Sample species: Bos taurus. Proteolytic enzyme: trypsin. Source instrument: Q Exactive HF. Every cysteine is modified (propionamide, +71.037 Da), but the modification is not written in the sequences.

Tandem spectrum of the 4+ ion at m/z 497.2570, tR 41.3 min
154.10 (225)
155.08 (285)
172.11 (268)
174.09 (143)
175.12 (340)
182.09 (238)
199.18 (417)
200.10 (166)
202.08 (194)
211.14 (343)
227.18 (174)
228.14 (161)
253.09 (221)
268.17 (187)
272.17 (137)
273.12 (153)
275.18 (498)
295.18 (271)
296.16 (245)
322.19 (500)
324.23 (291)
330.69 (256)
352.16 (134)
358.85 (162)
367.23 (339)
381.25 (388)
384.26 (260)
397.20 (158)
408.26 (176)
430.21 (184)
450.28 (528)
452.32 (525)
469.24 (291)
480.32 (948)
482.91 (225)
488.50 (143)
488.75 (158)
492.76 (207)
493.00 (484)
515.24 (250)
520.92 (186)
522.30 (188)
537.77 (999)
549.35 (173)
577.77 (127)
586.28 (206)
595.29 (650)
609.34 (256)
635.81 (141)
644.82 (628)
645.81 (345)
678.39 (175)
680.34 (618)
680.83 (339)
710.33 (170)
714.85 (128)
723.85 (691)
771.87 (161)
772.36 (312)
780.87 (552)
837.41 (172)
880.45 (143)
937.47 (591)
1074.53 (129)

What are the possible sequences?
QALLNSAVDHGSDEVKFR [0.99]

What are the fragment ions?
172.11	a2
174.09	int NS-CO
175.12	y1
182.09	b2-H2O
199.18	int LL-CO
200.10	b2
202.08	int NS
227.18	int LL
228.14	int LN
253.09	int DH
273.12	int NSA
275.18	y4(2+)
295.18	b3-H2O
296.16	b3-NH3
322.19	y2
330.69	y5-H2O(2+)
352.16	int VDH
358.85	y9(3+)
397.20	y10(3+)
408.26	b4-H2O
430.21	y11(3+)
450.28	y3
469.24	y8(2+)
482.91	y13(3+)
492.76	prec-H2O(4+)
493.00	prec-NH3(4+)
520.92	y14(3+)
522.30	b5-H2O
537.77	y9(2+)
549.35	y4
586.28	y10-H2O(2+)
595.29	y10(2+)
609.34	b6-H2O
635.81	y11-H2O(2+)
644.82	y11(2+)
645.81	b13-H2O(2+)
678.39	y5
680.34	y12(2+)
710.33	b14-H2O(2+)
714.85	y13-H2O(2+)
723.85	y13(2+)
771.87	y14-H2O(2+)
772.36	y14-NH3(2+)
780.87	y14(2+)
837.41	y15(2+)
880.45	y7
937.47	y8
1074.53	y9

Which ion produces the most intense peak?
The signal at m/z 537.77 is annotated y9(2+): the last 9 residues (HGSDEVKFR), charge 2+.

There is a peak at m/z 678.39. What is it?
That peak, m/z 678.39, is y5: the last 5 residues (EVKFR), charge 1+.

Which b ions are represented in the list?
b2.